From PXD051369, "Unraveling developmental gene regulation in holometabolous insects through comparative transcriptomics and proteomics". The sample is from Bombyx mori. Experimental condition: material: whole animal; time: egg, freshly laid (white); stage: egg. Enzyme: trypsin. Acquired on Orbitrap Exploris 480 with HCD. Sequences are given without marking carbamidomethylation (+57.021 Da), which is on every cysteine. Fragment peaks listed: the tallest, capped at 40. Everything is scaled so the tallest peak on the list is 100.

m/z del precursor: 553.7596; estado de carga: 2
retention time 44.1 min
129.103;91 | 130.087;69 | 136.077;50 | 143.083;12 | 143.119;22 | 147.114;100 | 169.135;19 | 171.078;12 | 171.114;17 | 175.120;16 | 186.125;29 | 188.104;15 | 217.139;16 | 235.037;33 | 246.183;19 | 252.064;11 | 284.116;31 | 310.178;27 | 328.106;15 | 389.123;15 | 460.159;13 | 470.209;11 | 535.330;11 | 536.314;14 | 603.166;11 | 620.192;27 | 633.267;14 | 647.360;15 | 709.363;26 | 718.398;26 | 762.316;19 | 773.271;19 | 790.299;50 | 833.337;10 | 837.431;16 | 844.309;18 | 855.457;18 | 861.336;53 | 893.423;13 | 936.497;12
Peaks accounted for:
  147.114 y1
  246.183 y2
  647.360 y6
  718.398 y7
  855.457 y8
  252.064 b2
  389.123 b3
  460.159 b4
  620.192 b5
  790.299 b7
  861.336 b8
  129.103 y1-H2O
  130.087 y1-NH3
  235.037 b2-NH3
  603.166 b5-NH3
  773.271 b7-NH3
  844.309 b8-NH3
  833.337 a8
  143.119 internal-LG-CO
  171.114 internal-LG
Top hit: NDHACLGAVK with a sodium ion in place of a proton (+21.982 Da); the site is not settled (90%)